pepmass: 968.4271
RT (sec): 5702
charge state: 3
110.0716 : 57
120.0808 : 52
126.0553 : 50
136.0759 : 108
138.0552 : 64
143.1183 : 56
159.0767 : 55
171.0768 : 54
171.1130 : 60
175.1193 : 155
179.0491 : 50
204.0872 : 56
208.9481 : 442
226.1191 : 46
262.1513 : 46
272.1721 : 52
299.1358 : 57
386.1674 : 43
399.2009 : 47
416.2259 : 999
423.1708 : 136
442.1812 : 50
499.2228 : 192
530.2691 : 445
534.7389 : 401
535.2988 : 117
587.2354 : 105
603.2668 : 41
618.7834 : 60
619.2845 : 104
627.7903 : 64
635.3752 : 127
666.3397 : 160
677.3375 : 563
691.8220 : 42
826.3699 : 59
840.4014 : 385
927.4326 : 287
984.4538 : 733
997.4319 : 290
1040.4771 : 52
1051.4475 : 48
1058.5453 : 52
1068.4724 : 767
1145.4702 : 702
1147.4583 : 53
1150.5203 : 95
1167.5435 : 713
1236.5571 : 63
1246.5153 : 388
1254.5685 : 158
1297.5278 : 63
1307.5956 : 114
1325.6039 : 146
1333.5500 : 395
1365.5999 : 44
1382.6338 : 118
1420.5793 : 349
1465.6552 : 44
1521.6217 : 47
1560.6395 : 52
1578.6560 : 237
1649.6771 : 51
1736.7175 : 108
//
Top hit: AVINHMC[Carbamidomethyl]GNAVSAGTSSTC[Carbamidomethyl]GSYFNPGSR as its M+1 isotope
Confidence: medium, 75%
Not ruled out: AVINHMC[Carbamidomethyl]GNAVSAGTSSTC[Carbamidomethyl]GSYFN[Deamidated]PGSR (very low, 10%)
Neutral mass: 2902.259 Da (M+1 peak)
Fragment matches (best match): 416.23 y4, 1068.47 b10, 984.45 y9, 1167.54 b11, 677.34 y6, 530.27 y5, 534.74 b10^2, 840.40 y7, 997.43 b9, 927.43 y8, 499.22 b9^2, 666.34 b6, 1254.57 b12, 175.12 y1, 1325.60 b13, 1382.63 b14, 535.30 b5, 1307.60 b13-H2O, 136.08 immonium Y, 619.28 b12-H2O^2 iso1, 1150.52 b11-NH3, 627.79 b12^2, 1236.56 b12-H2O, 618.78 b12-H2O^2, 171.11 b2, 826.37 b7, 110.07 immonium H, 143.12 a2, 159.08 int SA, 120.08 immonium F, 1040.48 a10, 1560.64 y15-NH3, 1051.45 b10-NH3, 399.20 y4-NH3, 262.15 y2, 1365.60 b14-NH3, 691.82 b14^2

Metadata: The sample was sourced from Homo sapiens. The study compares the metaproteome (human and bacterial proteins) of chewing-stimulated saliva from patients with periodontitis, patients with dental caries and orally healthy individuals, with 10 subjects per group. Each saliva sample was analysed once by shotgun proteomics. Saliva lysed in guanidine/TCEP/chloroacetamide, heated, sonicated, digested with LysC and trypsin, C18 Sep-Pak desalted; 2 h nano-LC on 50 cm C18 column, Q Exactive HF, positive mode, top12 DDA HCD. Conditions of this sample: material: stimulated saliva; extract: LysC and trypsin digest; method: nano-LC C18 reversed phase, Q Exactive HF, top12 DDA HCD. The fragments were produced by HCD.